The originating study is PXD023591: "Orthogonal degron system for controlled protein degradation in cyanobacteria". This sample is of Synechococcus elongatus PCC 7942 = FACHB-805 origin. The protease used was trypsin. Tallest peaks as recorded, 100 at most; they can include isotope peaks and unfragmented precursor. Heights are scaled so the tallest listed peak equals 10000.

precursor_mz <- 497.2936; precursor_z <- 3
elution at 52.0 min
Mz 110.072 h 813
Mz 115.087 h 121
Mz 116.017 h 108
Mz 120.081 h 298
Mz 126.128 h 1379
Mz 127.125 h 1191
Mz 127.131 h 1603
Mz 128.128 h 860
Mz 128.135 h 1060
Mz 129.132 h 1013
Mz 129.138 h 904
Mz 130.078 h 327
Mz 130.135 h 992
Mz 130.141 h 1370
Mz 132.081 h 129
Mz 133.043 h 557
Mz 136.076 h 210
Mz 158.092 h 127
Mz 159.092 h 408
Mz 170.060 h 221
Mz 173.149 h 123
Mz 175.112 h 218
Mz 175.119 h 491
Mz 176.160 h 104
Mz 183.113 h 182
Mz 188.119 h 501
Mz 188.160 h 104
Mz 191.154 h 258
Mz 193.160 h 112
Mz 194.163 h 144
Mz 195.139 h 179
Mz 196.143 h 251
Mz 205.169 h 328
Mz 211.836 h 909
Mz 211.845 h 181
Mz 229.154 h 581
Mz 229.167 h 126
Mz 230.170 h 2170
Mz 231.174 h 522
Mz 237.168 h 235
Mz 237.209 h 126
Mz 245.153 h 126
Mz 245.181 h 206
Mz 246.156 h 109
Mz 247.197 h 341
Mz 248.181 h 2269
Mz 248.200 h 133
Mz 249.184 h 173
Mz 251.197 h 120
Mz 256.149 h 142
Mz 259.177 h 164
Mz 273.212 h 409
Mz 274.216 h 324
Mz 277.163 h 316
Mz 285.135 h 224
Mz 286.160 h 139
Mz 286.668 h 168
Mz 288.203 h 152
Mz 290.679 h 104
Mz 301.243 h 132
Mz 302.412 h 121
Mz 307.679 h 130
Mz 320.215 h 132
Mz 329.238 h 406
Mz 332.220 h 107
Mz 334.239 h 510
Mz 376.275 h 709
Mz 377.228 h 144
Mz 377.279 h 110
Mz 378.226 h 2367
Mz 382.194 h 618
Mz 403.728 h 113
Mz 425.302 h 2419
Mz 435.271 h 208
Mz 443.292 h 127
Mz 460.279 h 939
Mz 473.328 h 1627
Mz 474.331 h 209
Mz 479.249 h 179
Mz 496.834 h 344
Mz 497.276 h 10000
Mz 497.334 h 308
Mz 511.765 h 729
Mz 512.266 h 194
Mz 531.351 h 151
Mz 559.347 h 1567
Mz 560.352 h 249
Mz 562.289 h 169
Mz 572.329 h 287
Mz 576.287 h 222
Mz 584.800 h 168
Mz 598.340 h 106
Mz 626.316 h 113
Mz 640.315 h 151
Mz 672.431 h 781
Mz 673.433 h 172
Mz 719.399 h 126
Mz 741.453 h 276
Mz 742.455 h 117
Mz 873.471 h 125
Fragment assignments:
y1+: 376.275
y2+: 473.328
y2++: 237.168
b1+: 329.238
b2+: 460.279
b3+: 559.347
b4+: 672.431
a1+: 301.243
a3+: 531.351
Imm-C(cam): 133.043
tag ion: 230.170
tag reporter: 126.128
tag reporter: 127.125
tag reporter: 127.131
tag reporter: 128.128
tag reporter: 128.135
tag reporter: 129.132
tag reporter: 129.138
tag reporter: 130.135
tag reporter: 130.141
tag ion 13C: 231.174
y1+ 13C: 377.279
y2+ 13C: 474.331
b3+ 13C: 560.352
b4+ 13C: 673.433
Suggested sequence: (tmt)-VMVIC(cam)ANPK(tmt)
Conf.: very high, 99%
Modifications: a TMT 6/10/11-plex tag on the N-terminus, carbamidomethylation on C5 and a TMT 6/10/11-plex tag on K9 | Chemical formula: C60[13C]8H118N14[15N]2O16S2 | Calculated mass: 1488.8562 Da | Precursor mass error: +1.8 ppm | Share of listed intensity explained: 38% | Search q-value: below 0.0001 | From protein: Large ribosomal subunit protein bL36 (rpmJ, Q31L27) | Position in protein: 23-31 | Species: Synechococcus elongatus | Order not shown by the fragments: C5-N7